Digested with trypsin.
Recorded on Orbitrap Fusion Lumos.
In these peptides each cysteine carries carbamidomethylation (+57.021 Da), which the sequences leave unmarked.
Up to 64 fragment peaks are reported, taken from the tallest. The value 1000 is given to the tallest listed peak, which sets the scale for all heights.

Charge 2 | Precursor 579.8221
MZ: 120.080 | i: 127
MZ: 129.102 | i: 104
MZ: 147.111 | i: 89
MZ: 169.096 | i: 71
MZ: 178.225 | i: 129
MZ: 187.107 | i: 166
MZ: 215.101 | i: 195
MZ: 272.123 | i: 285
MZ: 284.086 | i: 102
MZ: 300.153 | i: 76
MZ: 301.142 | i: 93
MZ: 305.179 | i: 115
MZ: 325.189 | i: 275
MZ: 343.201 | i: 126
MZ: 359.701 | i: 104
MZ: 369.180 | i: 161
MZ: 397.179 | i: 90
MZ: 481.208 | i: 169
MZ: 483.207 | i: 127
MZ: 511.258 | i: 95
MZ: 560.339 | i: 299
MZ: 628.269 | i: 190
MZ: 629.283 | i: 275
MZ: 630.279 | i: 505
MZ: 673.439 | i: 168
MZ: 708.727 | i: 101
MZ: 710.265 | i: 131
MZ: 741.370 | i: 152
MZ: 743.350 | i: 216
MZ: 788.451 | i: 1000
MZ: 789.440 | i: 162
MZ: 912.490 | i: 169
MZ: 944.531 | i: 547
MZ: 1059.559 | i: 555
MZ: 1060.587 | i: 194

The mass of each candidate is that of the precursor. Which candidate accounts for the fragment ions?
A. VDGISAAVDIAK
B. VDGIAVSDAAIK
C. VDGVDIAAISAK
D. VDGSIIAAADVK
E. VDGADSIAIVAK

Answer: C

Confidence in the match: 99%
Annotation: y8+ = 788.451; y11+ = 1059.559; y10+ = 944.531; y6+ = 560.339; b3+ = 272.123; b2+ = 215.101; a2+ = 187.107; b8+ = 741.370; y3+ = 305.179; y1-H2O+ = 129.102; y1+ = 147.111; internal DIA = 300.153